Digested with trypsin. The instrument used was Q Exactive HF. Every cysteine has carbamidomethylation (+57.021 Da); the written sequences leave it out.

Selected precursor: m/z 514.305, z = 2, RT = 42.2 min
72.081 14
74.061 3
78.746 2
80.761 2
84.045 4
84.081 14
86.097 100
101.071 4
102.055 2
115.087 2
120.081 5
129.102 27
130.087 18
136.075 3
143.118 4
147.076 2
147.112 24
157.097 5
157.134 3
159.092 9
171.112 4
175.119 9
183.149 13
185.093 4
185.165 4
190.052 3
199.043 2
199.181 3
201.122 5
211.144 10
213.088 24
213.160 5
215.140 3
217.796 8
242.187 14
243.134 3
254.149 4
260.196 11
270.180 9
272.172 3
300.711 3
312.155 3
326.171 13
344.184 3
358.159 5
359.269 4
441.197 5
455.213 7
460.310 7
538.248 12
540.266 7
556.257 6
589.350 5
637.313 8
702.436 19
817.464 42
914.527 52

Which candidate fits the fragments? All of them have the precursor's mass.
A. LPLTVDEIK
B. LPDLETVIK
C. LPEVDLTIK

Best fit: B
Matched ions (b and y): 5 for A, 10 for B and 6 for C.

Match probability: 0.99
What each peak is: y1 = 147.112, y2 = 260.196, y3 = 359.269, y4 = 460.310, y5 = 589.350, y6 = 702.436, y7 = 817.464, y8 = 914.527, b2 = 211.144, b3 = 326.171, y1-H2O = 129.102, y1-NH3 = 130.087, y2-H2O = 242.187, a2 = 183.149, int(PD-CO) = 185.093, int(VI-CO) = 185.165, int(TV) = 201.122, int(PD) = 213.088, int(VI) = 213.160, int(LE-CO) = 215.140, int(LE) = 243.134, int(LET) = 344.184, int(DLE) = 358.159, int(PDLE) = 455.213, int(PDLET) = 556.257, V immonium = 72.081, T immonium = 74.061, E-H2O immonium = 84.045, K-NH3 immonium = 84.081, L/I immonium = 86.097, E immonium = 102.055